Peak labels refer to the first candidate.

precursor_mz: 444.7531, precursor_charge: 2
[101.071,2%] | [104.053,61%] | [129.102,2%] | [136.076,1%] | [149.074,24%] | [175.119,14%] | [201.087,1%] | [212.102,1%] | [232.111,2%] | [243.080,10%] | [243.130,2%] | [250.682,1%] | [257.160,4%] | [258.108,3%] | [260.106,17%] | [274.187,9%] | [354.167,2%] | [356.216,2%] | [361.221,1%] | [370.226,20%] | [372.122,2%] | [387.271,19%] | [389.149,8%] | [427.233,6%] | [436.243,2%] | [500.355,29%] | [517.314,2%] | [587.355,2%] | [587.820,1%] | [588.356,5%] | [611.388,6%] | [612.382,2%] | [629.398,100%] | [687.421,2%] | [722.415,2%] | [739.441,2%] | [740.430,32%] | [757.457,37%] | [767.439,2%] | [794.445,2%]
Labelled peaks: immonium Q 101.07, immonium M 104.05, y1 175.12, a2 232.11, b2-NH3 243.08, y4++ 250.68, y2-NH3 257.16, QE internal 258.11, b2 260.11, y2 274.19, EII internal 356.22, y6-H2O++ 370.23, b3-NH3 372.12, y3 387.27, b3 389.15, precursor-NH3++ 436.24, y4 500.36, y5-H2O 611.39, y5 629.40, y6-H2O 739.44, y6-NH3 740.43, y6 757.46
Peptide matches:
- MQEIIVR: 99%
Calculated monoisotopic mass: 887.4899 Da
Mass error: +2.0 ppm
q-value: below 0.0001
Species: Akkermansia muciniphila

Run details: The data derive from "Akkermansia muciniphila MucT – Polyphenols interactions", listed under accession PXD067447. The sample was prepared from Akkermansia muciniphila ATCC BAA-835. Sample details: strain: MucT (ATCC BAA-835); material: cells; medium: basal medium; treatment: vehicle control; time: 12 h. The digestion used trypsin. Spectra from Orbitrap Exploris 480, fragmentation method HCD.